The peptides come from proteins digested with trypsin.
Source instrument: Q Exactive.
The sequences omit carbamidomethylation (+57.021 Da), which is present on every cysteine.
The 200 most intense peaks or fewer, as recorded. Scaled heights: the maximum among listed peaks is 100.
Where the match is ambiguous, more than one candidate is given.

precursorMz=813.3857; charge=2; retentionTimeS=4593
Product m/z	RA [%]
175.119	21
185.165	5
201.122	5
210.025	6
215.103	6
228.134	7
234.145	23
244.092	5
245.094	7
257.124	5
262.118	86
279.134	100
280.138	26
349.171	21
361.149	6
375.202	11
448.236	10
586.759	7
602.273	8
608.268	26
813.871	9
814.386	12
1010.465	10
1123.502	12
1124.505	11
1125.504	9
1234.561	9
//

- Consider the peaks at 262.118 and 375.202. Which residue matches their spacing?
  The match is leucine or isoleucine (L/I): gap 113.084, residue mass 113.084.

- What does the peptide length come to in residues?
  Its length is 14 residues.

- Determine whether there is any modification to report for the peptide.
  No, there is none to report.

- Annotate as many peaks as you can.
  {"234.145": "y2", "349.171": "y3", "448.236": "y4", "608.268": "y5", "1123.502": "y10", "262.118": "b2", "375.202": "b3", "245.094": "b2-NH3", "201.122": "int SL", "215.103": "int VD", "228.134": "int NL", "1124.505": "y10 isotope", "1125.504": "y10 2nd isotope"}

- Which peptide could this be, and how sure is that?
  FNLQNSNSLCVDSK (near certain)